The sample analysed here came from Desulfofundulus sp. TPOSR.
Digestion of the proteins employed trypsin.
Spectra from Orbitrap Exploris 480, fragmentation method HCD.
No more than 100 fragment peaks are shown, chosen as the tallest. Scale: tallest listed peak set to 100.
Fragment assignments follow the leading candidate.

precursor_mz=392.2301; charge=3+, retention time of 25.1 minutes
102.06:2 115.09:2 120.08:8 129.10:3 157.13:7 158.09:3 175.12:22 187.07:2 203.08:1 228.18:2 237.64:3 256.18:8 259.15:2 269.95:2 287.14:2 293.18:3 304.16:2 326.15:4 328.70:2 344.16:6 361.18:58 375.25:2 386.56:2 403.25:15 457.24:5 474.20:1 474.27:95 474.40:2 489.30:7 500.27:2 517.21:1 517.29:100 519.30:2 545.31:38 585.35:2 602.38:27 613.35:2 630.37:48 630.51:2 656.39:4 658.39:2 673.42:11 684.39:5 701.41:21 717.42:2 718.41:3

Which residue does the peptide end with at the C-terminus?
R, arginine.

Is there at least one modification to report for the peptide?
No, none.

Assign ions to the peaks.
ion	m/z
immonium E	102.06
immonium F	120.08
y1-NH3	158.09
y1	175.12
int GE	187.07
a2	228.18
y4^2	237.64
b2	256.18
b4^2	259.15
y2-NH3	287.14
y2	304.16
y3-NH3	344.16
y3	361.18
a3	375.25
prec-NH3^3	386.56
b3	403.25
y4-NH3	457.24
y4	474.27
a4	489.30
b4	517.29
y5	545.31
a5	602.38
b5-NH3	613.35
b5	630.37
y6	658.39
a6	673.42
b6-NH3	684.39
b6	701.41

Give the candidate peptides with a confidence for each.
1) RVFNLAIGER 0.99

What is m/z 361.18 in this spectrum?
It is y3 at m/z 361.18: the last 3 residues (GER), charge 1+.

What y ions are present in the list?
y1, y2, y3, y4, y5 and y6.